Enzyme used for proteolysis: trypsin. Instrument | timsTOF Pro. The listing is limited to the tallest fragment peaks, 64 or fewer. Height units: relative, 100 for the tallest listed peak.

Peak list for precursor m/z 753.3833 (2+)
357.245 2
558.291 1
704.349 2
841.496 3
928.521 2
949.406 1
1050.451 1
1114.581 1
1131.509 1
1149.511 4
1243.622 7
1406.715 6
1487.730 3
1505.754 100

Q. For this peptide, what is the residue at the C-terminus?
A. The residue is lysine (K).

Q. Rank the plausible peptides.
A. VYEGESHFTVPLK
Confidence: 0.99

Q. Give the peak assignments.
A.
357.25,y3
841.50,y7
928.52,y8
949.41,b8
1050.45,b9
1114.58,y10
1131.51,b10-H2O
1149.51,b10
1243.62,y11
1406.72,y12
1505.75,p